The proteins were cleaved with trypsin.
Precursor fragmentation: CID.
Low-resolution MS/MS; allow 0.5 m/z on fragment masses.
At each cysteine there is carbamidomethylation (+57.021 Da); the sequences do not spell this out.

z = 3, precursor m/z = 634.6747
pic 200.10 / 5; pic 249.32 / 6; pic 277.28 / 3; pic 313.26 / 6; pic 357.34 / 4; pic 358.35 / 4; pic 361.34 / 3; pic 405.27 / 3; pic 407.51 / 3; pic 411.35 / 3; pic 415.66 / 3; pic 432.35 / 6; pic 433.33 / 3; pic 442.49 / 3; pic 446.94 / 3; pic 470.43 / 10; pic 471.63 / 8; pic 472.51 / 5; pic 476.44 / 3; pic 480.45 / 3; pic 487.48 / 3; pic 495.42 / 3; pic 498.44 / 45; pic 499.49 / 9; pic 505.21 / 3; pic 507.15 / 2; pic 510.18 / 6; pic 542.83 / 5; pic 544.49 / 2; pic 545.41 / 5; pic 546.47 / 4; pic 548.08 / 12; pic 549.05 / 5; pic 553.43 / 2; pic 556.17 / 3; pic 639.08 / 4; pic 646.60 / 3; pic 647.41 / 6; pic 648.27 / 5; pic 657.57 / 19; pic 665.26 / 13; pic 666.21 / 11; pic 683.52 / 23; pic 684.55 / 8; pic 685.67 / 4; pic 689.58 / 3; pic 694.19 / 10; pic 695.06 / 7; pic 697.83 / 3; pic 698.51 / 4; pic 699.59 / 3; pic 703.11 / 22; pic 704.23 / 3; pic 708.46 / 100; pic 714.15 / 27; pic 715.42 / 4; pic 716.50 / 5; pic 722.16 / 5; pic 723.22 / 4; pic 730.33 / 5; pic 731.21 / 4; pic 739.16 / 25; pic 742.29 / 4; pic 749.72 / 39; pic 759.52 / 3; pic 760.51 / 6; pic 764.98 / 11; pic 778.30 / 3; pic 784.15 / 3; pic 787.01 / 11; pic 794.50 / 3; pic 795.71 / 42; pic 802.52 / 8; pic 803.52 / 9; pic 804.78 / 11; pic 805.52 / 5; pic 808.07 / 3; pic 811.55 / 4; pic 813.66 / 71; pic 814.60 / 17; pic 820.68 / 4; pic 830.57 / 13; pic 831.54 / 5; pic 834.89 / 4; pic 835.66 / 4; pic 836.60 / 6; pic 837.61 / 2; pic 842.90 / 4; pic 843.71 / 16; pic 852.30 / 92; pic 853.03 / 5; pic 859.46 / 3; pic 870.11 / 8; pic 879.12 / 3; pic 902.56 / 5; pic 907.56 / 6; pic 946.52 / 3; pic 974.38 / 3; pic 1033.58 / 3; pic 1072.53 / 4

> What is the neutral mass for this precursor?
Neutral mass = 3 × (m/z − 1.00728) = 1901.002 Da.

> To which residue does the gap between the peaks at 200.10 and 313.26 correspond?
They sit 113.16 apart, and that matches leucine or isoleucine (L/I) (residue mass 113.08).

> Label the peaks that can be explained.
* 498.44 = y4
* 683.52 = y6 +GQ
* 830.57 = y7 +F
* 739.16 = y12++
* 795.71 = y13++ +L
* 852.30 = y14++ +L
* 200.10 = b2 +AQ
* 313.26 = b3 +L
* 1072.53 = b9
* 703.11 = b12++ +FGQ
* 694.19 = b12-H2O++
* 499.49 = y4 iso1
* 684.55 = y6 iso1
* 831.54 = y7 iso1

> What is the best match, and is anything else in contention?
AQLLFHM[Oxidation]TNFGQPIIR
ID confidence: confident
Close rivals: nothing close

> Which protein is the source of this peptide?
SpoVR family protein (B9G79_17170, A0A1Z3NCL0, Bdellovibrio bacteriovorus), residues 410 to 425 (other genes whose proteins hold it: 3).

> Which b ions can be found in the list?
b2, b3, b9 and b12.